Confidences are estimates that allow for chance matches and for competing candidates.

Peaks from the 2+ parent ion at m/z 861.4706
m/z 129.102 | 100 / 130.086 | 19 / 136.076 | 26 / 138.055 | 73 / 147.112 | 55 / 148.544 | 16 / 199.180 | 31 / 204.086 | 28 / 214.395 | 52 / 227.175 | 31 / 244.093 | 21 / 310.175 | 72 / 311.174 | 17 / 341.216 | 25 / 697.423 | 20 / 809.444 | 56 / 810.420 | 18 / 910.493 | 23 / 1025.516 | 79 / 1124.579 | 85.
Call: ILNEKVDTPTTTVYK (99%)
Modifications: none | Formula: C77H128N18O26 | Precursor mass error: +1.1 ppm | Share of listed intensity explained: 76% | Cleavages seen: 8 of 14 | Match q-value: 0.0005 | Protein match: threonine--tRNA ligase (DPMN_048285, A0A9D4DAY6) | Position in protein: 213-227 | Neutral mass: 1720.927 Da
Assigned peaks: y1 (147.11), y2 (310.18), y7 (809.44), y8 (910.49), y9 (1025.52), y10 (1124.58), b2 (227.18), b3 (341.22), b6 (697.42), y1-H2O (129.10), y1-NH3 (130.09), a2 (199.18), NE internal (244.09), Imm-Y (136.08)

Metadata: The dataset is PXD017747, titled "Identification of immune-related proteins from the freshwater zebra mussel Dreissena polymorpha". Origin (species): Dreissena polymorpha. The digestion used trypsin. Note that the instrument was Q Exactive HF.